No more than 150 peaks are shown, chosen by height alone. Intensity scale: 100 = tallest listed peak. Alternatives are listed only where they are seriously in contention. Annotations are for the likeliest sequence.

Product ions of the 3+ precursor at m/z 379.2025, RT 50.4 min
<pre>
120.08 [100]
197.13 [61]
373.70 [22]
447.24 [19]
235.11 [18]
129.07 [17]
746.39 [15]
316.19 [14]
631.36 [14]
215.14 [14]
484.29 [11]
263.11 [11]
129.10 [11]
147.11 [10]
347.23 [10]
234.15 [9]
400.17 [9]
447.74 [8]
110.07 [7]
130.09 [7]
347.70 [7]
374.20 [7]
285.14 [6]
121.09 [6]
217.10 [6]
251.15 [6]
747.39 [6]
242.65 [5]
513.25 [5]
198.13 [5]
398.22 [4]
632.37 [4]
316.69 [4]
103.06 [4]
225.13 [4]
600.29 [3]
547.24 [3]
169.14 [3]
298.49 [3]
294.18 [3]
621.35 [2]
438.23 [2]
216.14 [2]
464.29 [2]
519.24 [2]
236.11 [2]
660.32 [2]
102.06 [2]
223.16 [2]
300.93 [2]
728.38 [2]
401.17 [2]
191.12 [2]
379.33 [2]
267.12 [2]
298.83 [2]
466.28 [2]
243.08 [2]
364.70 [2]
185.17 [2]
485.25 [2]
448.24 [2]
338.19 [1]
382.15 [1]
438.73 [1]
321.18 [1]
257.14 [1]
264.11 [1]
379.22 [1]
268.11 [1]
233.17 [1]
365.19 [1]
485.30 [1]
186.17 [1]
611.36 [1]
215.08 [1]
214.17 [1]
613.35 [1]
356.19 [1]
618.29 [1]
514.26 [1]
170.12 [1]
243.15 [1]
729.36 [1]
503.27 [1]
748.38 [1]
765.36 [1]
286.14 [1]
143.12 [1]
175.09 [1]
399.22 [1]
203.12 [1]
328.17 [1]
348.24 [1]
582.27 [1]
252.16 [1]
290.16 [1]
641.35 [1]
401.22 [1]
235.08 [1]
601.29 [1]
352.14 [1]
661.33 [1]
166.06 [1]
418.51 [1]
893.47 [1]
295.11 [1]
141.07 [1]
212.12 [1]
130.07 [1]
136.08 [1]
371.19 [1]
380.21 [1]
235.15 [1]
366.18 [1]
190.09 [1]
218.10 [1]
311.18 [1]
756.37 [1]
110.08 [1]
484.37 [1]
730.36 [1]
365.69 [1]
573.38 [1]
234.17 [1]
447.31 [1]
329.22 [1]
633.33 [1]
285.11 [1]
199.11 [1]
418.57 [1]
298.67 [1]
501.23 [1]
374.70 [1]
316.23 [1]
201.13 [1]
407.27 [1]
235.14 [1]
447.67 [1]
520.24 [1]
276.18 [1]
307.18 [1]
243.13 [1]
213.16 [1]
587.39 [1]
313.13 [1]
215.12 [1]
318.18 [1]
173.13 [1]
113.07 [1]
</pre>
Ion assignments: 147.11 y1 +K, 234.15 y2 +S, 347.23 y3 +L, 484.29 y4 +H, 242.65 y4++, 631.36 y5 +F, 316.19 y5++, 746.39 y6 +D, 373.70 y6++, 893.47 y7 +F, 447.24 y7++, 298.49 y7+++, 129.10 y1-H2O, 130.09 y1-NH3, 216.14 y2-H2O, 329.22 y3-H2O, 466.28 y4-H2O, 613.35 y5-H2O, 307.18 y5-H2O++, 728.38 y6-H2O, 729.36 y6-NH3, 364.70 y6-H2O++, 365.19 y6-NH3++, 438.23 y7-H2O++, 225.13 b2-H2O, 102.06 a1, 215.14 a2, 173.13 int(LS-CO), 201.13 int(LS), 223.16 int(HL-CO), 235.11 int(FD-CO), 251.15 int(HL), 257.14 int(FH-CO), 263.11 int(FD), 285.14 int(FH), 338.19 int(HLS), 398.22 int(FHL), 400.17 int(DFH), 513.25 int(DFHL), 547.24 int(FDFH), 110.07 Imm-H, 120.08 Imm-F, 121.09 Imm-F 13C, 236.11 int(FD-CO) 13C, 243.15 y4++ 13C, 252.16 int(HL) 13C, 264.11 int(FD) 13C, 286.14 int(FH) 13C, 298.83 y7+++ 13C, 316.69 y5++ 13C, 348.24 y3 13C, 374.20 y6++ 13C, 399.22 int(FHL) 13C, 401.17 int(DFH) 13C, 438.73 y7-H2O++ 13C, 447.74 y7++ 13C, 448.24 y7++ 13C2, 485.30 y4 13C, 514.26 int(DFHL) 13C, 632.37 y5 13C, 730.36 y6-NH3 13C, 747.39 y6 13C
Candidate: EIFDFHLSK [99%]
Theoretical neutral mass: 1134.5710 Da; Error: +12.9 ppm; Matched intensity: 70%; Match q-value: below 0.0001; Order taken from the database: E1-I2

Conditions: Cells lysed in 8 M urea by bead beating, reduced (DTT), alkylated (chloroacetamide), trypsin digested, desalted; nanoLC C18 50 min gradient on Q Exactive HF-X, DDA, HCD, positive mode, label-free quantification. Cleavage enzyme: trypsin. Tandem mass spectra were obtained on Q Exactive HF-X by means of HCD fragmentation.